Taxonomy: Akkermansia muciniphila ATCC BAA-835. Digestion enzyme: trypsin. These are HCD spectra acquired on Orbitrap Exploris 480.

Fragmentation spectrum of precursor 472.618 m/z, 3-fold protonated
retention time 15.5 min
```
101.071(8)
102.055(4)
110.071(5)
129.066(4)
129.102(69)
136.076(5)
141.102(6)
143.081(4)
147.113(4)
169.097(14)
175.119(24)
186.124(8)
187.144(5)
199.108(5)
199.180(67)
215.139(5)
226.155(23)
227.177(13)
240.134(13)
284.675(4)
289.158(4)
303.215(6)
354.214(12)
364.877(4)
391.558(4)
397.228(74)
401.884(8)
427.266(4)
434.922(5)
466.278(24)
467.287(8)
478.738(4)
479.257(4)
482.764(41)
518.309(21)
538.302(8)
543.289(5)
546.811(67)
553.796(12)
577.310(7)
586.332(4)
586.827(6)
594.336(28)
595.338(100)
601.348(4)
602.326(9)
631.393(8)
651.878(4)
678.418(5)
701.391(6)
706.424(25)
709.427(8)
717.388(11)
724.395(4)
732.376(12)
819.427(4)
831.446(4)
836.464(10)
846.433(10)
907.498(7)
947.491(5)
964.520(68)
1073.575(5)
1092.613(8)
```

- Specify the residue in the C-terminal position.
  R = arginine.

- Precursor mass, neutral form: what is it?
  It is 1414.832 Da, since (m/z − 1.00728) × 3 gives that value.

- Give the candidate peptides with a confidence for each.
  1. LLPKGAEIQYKR [99%]

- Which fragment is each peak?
  101.071 immonium Q, 102.055 immonium E, 129.066 GA internal, 136.076 immonium Y, 175.119 y1, 186.124 KG internal, 199.180 a2, 226.155 PK internal, 227.177 b2, 289.158 y4-NH3^2, 303.215 y2, 354.214 y5^2, 364.877 y9^3, 397.228 y10^3, 434.922 y11^3, 466.278 y3, 482.764 y8^2, 538.302 y9-NH3^2, 546.811 y9^2, 577.310 y4-NH3, 586.332 y10-H2O^2, 586.827 y10-NH3^2, 594.336 y4, 595.338 y10^2, 651.878 y11^2, 709.427 b7, 836.464 y6, 907.498 y7, 947.491 y8-NH3, 964.520 y8, 1092.613 y9